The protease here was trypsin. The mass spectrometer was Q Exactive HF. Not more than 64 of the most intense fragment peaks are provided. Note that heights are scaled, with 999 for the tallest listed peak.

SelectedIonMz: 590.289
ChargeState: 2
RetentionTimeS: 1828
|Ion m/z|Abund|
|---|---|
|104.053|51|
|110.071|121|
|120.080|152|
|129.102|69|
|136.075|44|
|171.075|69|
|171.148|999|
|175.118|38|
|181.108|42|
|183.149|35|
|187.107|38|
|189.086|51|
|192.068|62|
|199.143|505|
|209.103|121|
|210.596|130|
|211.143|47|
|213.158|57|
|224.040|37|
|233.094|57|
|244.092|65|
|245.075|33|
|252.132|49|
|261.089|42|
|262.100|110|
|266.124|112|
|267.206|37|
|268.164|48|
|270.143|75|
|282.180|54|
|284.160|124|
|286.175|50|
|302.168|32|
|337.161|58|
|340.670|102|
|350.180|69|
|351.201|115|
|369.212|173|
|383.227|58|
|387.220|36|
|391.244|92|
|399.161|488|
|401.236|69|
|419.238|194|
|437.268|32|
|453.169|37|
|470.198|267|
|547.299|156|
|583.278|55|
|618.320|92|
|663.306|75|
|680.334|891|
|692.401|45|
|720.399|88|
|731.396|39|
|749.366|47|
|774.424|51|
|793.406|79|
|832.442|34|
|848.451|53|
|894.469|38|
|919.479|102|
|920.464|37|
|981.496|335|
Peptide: MESTLGSDLAR - probable
PTMs: none | Chemical formula: C47H82N14O19S | Observed mass: 1178.563 Da
Assigned peaks:
104.053  imm. M
175.118  y1
233.094  a2
261.089  b2
618.320  y6
731.396  y7
832.442  y8
919.479  y9